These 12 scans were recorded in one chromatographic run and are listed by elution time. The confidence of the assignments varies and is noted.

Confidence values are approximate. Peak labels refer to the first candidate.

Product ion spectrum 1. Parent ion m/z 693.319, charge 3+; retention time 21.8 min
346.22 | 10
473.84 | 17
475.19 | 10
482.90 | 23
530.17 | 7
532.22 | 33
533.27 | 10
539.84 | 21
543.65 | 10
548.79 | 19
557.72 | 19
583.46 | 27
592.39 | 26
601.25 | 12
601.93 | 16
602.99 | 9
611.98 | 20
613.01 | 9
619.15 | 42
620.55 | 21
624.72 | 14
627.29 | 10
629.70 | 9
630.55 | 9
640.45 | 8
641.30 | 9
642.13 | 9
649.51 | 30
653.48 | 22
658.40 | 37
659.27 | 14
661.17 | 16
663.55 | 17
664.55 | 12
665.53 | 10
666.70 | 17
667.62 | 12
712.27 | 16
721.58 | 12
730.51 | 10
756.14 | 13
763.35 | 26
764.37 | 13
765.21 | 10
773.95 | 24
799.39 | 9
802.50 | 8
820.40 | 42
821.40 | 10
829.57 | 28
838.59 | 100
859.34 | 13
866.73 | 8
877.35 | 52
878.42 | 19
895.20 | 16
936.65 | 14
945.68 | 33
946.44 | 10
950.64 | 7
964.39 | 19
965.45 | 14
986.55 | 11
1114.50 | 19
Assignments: y3 (346.22), y4 (475.19), y5 (532.22), y6 (619.15), y8 (763.35), y9 (820.40), y10 (877.35), y11 (964.39), y11++ (482.90), y17++ (712.27), y19++ (838.59), y21++ (945.68), b10 (986.55), b12 (1114.50), b12++ (557.72), b14++ (629.70), b15++ (658.40), b17++ (730.51), b18++ (773.95), b19++ (802.50), y10-H2O (859.34), b13-H2O++ (592.39), b15-H2O++ (649.51), b13++ or y6-H2O (601.25), y5 isotope (533.27), y8 isotope (764.37), y9 isotope (821.40), y10 isotope (878.42), y11 isotope (965.45)
Plausible peptides:
- TSTLPRN[+0.9840]SGAGASGGSGSGENGR (80%)
- TSTLPR[+0.9840]NSGAGASGGSGSGENGR (10%)
Precursor neutral mass: 2076.935 Da

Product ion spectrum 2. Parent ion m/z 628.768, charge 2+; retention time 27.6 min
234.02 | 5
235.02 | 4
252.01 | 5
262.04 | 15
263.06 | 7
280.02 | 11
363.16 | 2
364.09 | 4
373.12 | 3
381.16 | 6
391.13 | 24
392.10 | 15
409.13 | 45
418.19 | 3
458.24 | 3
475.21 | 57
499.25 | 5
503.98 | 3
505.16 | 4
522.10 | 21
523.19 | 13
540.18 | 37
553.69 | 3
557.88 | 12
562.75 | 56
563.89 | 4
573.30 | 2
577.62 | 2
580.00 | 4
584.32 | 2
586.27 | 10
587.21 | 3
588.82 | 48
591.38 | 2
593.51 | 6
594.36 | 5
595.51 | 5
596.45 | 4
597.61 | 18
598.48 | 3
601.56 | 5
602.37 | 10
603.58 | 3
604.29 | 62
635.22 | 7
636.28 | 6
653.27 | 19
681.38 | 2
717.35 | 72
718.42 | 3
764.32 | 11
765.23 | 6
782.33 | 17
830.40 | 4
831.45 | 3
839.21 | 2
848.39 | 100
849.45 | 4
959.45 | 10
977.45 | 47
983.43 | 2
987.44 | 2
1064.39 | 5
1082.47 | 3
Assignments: y3 (418.19), y4 (475.21), y5 (604.29), y6 (717.35), y7 (848.39), y8 (977.45), y9++ (557.88), b2 (280.02), b3 (409.13), b4 (540.18), b5 (653.27), b6 (782.33), b7 (839.21), b9 (1082.47), y4-NH3 (458.24), y5-H2O (586.27), y7-H2O (830.40), y8-H2O (959.45), b2-H2O (262.04), b3-H2O (391.13), b4-H2O (522.10), b5-H2O (635.22), b6-H2O (764.32), b9-H2O (1064.39), a2 (252.01), a3 (381.16), y6 isotope (718.42), y7 isotope (849.45)
Plausible peptides:
- [+27.9949]-NHEMLEGNER (90%)
Modifications: formylation on the N-terminus
Formula: C49H77N17O20S
Precursor neutral mass: 1255.521 Da

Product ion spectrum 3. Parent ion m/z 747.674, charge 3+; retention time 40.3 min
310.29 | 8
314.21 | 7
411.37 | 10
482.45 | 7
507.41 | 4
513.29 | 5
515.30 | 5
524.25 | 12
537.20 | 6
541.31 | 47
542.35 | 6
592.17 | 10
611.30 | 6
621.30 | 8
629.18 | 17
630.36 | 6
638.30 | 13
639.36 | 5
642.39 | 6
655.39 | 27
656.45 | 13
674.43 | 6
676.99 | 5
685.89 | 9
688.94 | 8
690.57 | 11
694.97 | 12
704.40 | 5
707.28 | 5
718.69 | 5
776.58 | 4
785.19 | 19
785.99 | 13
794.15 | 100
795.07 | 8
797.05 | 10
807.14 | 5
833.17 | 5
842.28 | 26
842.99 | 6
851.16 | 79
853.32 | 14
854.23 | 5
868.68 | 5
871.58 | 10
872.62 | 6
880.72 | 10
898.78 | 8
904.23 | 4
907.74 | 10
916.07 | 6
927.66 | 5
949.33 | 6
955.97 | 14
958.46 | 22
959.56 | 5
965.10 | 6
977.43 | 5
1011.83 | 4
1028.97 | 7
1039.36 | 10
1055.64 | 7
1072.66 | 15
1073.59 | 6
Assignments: y2 (310.29), y3 (411.37), y4 (482.45), y5 (629.18), y7 (871.58), y8 (958.46), y9 (1072.66), y14++ (794.15), y15++ (851.16), y16++ (907.74), b3 (314.21), b5 (541.31), b6 (655.39), b12++ (642.39), b13++ (685.89), b15++ (807.14), b16++ (880.72), b17++ (916.07), b5-NH3 (524.25), b6-NH3 (638.30), b5 isotope (542.35), y5 isotope (630.36), b6-NH3 isotope (639.36), b6 isotope (656.45), y7 isotope (872.62), y8 isotope (959.56), y9 isotope (1073.59)
Plausible peptides:
- NAQNINPS[+27.9949]SSQNSQNFATYK (30%)
- NAQNINPSS[+27.9949]SQNSQNFATYK (30%)
- NAQNINPSSS[+27.9949]QNSQNFATYK (30%)
Precursor neutral mass: 2240.000 Da

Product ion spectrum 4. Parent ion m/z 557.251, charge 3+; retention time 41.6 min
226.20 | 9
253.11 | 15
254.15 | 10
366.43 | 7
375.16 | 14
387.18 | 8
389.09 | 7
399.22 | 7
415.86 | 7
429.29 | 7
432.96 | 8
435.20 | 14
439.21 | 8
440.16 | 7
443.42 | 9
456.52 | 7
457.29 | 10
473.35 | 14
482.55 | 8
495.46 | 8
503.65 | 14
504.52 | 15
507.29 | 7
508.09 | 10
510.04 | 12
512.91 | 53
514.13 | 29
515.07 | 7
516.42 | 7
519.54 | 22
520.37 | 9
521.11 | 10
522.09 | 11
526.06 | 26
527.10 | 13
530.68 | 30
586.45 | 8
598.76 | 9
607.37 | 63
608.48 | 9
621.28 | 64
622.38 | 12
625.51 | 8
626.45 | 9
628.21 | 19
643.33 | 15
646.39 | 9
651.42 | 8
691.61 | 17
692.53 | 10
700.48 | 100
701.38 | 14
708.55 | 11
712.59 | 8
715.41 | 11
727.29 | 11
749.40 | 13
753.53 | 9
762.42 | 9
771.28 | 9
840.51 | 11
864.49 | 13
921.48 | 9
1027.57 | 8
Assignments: y4 (435.20), y6 (621.28), y7 (749.40), y7++ (375.16), y8 (864.49), y8++ (432.96), y9 (1027.57), y10++ (607.37), y11++ (700.48), b3 (457.29), b4 (643.33), b6 (921.48), b11++ (727.29), b12++ (762.42), y7-H2O++ (366.43), b3-H2O (439.21), b7-H2O++ (516.42), b12-H2O++ (753.53), a3 (429.29), y6 isotope (622.38)
Plausible peptides:
- [+27.9949]-NKWWYDKGEC[+57.0215]GAK (70%)
- NK[+27.9949]WWYDKGEC[+57.0215]GAK (15%)
Precursor neutral mass: 1668.731 Da

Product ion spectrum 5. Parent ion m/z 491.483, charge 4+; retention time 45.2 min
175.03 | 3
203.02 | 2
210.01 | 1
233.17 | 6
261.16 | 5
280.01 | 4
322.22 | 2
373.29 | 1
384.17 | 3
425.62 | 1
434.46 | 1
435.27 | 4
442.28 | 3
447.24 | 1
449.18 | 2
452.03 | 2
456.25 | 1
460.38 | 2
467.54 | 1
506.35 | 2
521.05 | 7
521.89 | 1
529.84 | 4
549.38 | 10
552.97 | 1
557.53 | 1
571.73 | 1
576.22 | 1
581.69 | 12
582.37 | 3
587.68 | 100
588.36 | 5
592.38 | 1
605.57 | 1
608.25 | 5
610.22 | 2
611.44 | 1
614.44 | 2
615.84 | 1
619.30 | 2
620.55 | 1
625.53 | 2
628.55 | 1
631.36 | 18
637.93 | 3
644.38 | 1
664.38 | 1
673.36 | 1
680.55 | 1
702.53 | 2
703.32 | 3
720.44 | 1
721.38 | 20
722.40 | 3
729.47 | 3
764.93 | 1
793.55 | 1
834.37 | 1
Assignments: y3 (435.27), y4 (506.35), y8++ (529.84), y10++ (637.93), y13+++ (549.38), y15+++ (631.36), b12++ (729.47), y14-H2O+++ (581.69), y9++ or y14+++ (587.68)
Plausible peptides:
- AMDNKETDQHC[+71.0371]LALFR (65%)
Precursor neutral mass: 1961.903 Da

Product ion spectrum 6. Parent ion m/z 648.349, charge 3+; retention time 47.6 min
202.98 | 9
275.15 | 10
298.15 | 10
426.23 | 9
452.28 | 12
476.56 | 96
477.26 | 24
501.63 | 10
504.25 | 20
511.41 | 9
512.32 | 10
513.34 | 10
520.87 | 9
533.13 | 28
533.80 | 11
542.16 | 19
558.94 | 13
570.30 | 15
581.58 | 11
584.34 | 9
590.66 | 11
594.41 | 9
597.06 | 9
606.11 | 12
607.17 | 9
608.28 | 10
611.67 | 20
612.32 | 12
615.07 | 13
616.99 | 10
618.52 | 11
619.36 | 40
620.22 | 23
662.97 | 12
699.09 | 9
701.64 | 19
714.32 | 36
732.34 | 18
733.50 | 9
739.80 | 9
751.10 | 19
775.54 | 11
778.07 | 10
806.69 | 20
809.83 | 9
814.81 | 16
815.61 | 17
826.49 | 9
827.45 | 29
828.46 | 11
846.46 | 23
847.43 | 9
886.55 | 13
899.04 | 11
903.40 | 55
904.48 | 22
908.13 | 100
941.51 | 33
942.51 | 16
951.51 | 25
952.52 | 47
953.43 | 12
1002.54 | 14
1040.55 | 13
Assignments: y2 (275.15), y4 (504.25), y5 (619.36), y6 (732.34), y7 (846.46), y8 (903.40), y8++ (452.28), y9 (1002.54), y10++ (558.94), y13++ (701.64), y14++ (751.10), y15++ (814.81), y16++ (908.13), b6 (714.32), b7 (827.45), b8 (941.51), b9 (1040.55), b9++ (520.87), b12++ (662.97), b2-NH3 (298.15), b3-NH3 (426.23), b16++ or y16-H2O++ (899.04), y6 isotope (733.50), b7 isotope (828.46), y7 isotope (847.43), y8 isotope (904.48), b8 isotope (942.51)
Plausible peptides:
- KWQVTAINVGNIN[+0.9840]NDKK (90%)
- KWQVTAINVGNINN[+0.9840]DKK (10%)
Modifications: deamidation on N13
Formula: C85H139N25O27
Precursor neutral mass: 1942.025 Da

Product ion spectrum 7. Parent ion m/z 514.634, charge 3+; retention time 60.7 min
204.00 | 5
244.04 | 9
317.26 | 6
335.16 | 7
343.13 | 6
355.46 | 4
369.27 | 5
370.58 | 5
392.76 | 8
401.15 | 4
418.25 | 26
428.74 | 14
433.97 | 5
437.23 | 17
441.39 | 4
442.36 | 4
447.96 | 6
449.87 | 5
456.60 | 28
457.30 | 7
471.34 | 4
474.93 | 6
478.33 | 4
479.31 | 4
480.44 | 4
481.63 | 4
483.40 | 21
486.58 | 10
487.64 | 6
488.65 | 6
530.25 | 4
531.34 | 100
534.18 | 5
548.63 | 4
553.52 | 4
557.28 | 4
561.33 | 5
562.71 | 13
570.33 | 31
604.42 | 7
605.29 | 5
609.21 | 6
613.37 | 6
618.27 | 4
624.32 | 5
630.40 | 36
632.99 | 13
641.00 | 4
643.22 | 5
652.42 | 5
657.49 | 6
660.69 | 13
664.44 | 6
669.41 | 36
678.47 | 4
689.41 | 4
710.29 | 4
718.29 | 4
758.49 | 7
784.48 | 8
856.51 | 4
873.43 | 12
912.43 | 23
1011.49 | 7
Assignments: y3 (317.26), y4 (418.25), y5 (531.34), y6 (630.40), y7 (758.49), y8 (873.43), y8++ (437.23), y9++ (486.58), b4 (457.30), b5 (570.33), b6 (669.41), b7 (784.48), b7++ (392.76), b8 (912.43), b8++ (456.60), b9 (1011.49), b10++ (562.71), y8-NH3++ or y8-H2O++ (428.74)
Plausible peptides:
- KVNDIVDQVITIGK (99%)
Modifications: none
Formula: C68H120N18O22
Precursor neutral mass: 1540.880 Da

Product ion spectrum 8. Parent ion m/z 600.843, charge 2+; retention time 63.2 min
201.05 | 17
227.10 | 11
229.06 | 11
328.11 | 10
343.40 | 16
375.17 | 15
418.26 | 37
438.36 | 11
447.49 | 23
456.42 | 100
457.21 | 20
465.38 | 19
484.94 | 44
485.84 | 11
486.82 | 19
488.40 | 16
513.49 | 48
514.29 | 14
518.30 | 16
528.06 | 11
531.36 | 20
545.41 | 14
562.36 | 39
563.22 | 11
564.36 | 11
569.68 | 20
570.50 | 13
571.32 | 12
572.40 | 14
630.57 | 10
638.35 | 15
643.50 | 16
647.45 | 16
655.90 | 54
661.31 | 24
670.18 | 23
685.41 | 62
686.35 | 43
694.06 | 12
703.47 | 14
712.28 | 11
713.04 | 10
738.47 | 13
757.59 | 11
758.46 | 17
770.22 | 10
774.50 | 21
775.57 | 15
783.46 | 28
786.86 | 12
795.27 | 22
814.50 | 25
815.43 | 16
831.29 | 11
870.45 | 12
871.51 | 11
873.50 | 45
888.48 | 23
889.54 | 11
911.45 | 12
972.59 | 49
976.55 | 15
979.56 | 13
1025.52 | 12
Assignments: y4 (418.26), y5 (531.36), y7 (758.46), y8 (873.50), y9 (972.59), y9++ (486.82), b2 (229.06), b3 (328.11), b7 (783.46), b9-H2O (979.56), a2 (201.05)
Plausible peptides:
- DIVDQVITIGK (99%)
Modifications: none
Formula: C53H93N13O18
Precursor neutral mass: 1199.671 Da

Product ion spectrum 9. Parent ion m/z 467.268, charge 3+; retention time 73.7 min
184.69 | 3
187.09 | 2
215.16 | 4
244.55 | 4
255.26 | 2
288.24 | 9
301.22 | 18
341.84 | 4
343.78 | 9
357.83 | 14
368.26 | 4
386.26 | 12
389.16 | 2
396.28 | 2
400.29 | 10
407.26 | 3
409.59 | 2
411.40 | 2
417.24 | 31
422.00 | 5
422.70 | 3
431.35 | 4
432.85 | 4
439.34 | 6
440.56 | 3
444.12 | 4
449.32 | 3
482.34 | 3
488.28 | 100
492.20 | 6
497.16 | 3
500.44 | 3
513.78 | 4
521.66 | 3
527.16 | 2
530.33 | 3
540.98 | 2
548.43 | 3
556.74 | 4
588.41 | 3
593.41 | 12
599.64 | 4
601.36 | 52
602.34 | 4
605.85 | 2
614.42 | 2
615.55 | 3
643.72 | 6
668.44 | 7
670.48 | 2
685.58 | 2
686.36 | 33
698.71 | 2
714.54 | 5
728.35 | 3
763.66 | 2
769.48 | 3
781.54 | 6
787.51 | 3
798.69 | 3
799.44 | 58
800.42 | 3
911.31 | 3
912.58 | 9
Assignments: y2 (288.24), y3 (417.24), y4 (488.28), y5 (601.36), y5++ (301.22), y6 (714.54), y6++ (357.83), y10++ (593.41), b2 (215.16), b6 (686.36), b6++ (343.78), b7 (799.44), b8 (912.58), b7++ or y3-NH3 (400.29), y5 isotope (602.34), b7 isotope (800.42)
Plausible peptides:
- LTN[+0.9840]GIWILAELR (75%)
Precursor neutral mass: 1398.782 Da

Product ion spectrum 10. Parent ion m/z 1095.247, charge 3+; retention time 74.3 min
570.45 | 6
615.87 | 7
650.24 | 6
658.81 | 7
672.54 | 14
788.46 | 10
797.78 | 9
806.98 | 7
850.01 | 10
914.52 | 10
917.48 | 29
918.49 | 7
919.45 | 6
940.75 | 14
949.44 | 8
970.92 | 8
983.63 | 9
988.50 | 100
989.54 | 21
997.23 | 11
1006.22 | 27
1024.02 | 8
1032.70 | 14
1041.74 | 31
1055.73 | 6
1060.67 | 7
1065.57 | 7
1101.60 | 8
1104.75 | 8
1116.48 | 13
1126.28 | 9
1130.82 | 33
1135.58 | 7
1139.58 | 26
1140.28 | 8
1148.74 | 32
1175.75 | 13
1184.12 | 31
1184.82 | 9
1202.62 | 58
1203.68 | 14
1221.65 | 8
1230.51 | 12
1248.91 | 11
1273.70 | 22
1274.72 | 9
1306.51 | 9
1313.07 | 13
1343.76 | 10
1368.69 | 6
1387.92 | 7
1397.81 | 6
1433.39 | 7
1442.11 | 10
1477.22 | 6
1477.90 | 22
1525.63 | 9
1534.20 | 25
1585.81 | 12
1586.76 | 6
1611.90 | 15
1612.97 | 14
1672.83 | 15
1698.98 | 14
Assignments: y8 (788.46), y9 (917.48), y10 (988.50), y11 (1101.60), y12 (1202.62), y13 (1273.70), y16 (1611.90), y17 (1698.98), y17++ (850.01), y18++ (914.52), y19++ (970.92), b5 (570.45), b11 (1116.48), b12 (1230.51), b12++ (615.87), b13 (1343.76), b13++ (672.54), b15 (1585.81), b16 (1672.83), b18++ (949.44), b19++ (1006.22), b20++ (1041.74), b22++ (1148.74), b23++ (1184.12), b24++ (1248.91), b25++ (1306.51), b28++ (1442.11), b29++ (1477.22), b30++ (1534.20), y14-H2O (1368.69), b19-H2O++ (997.23), b20-H2O++ (1032.70), b22-H2O++ (1139.58), y9 isotope (918.49), y10 isotope (989.54), y12 isotope (1203.68), y13 isotope (1274.72), b15 isotope (1586.76), y16 isotope (1612.97)
Plausible peptides:
- RLSNVSSSGS[+27.9949]INLLESPQLATLAEDVTAALAK (20%)
- RLSNVSSS[+27.9949]GSINLLESPQLATLAEDVTAALAK (20%)
- RLSNVS[+27.9949]SSGSINLLESPQLATLAEDVTAALAK (20%)
- RLSNVSS[+27.9949]SGSINLLESPQLATLAEDVTAALAK (20%)
Precursor neutral mass: 3282.719 Da

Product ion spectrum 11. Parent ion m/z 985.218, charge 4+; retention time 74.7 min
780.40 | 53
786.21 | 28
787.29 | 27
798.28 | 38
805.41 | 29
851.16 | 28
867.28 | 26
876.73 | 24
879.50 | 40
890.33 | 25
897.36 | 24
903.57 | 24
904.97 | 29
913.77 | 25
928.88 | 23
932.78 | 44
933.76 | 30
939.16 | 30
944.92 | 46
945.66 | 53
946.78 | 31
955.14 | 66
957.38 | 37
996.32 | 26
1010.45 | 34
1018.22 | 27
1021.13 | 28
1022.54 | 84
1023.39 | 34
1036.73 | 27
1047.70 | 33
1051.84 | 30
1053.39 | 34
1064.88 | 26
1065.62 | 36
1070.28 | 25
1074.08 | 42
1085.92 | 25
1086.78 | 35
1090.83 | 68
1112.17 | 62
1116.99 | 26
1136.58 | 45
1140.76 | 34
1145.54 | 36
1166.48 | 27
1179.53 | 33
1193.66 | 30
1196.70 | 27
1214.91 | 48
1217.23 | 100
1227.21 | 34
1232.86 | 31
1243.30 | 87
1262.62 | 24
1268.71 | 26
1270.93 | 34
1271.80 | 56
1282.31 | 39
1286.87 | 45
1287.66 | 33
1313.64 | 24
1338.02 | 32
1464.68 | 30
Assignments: y6 (780.40), y7 (879.50), y8 (1010.45), y10 (1268.71), y33+++ (1232.86), b18++ (1036.73), b21++ (1179.53), b22++ (1214.91), b27++ (1464.68)
Plausible peptides:
- LQEELSQAESTIDELKEQVDAALGAEEMVEM[+15.9949]LTDR with an M+1 precursor (80%)
Precursor neutral mass: 3936.843 Da (M+1 peak)

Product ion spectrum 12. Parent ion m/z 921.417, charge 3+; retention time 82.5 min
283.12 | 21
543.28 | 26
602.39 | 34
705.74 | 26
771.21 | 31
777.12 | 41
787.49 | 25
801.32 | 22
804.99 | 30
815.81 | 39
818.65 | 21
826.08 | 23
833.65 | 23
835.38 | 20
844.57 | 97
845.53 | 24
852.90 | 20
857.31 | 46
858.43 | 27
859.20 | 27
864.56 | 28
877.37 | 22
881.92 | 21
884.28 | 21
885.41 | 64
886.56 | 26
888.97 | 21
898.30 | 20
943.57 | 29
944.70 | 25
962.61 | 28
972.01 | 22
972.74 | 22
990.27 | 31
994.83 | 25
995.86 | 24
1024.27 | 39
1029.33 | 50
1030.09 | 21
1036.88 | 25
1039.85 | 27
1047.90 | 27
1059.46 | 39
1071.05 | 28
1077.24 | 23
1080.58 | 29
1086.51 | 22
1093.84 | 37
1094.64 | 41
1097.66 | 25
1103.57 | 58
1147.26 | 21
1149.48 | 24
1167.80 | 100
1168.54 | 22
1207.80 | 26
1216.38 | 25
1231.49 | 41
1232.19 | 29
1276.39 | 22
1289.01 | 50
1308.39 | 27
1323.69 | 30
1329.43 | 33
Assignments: y6 (602.39), y8 (844.57), y9 (943.57), y10 (1103.57), y12 (1323.69), y18++ (1029.33), y19++ (1093.84), y20++ (1167.80), y21++ (1231.49), y22++ (1289.01), b17++ (1024.27), b3-H2O (283.12), y8 isotope (845.53)
Plausible peptides:
- NAN[+0.9840]QFEGNDRYEGYC[+57.0215]VELAAEIAK (45%)
- NANQ[+0.9840]FEGNDRYEGYC[+57.0215]VELAAEIAK (15%)
- N[+0.9840]ANQFEGNDRYEGYC[+57.0215]VELAAEIAK (10%)
- NANQFEGN[+0.9840]DRYEGYC[+57.0215]VELAAEIAK (10%)
Precursor neutral mass: 2761.229 Da

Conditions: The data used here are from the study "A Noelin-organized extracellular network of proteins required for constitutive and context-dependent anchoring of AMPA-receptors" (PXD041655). The study covers Mus musculus and Rattus norvegicus. Sample details: method: Orbitrap Elite, nanoLC-MS/MS, CID top-10, positive; genotype: Noelin-1/2/3 triple knockout; treatment: affinity purification with anti-GluA1-4 antibody mix. The enzyme used for digestion was trypsin. Fragmentation: CID. The fragment scans are low resolution (about ±0.5 m/z).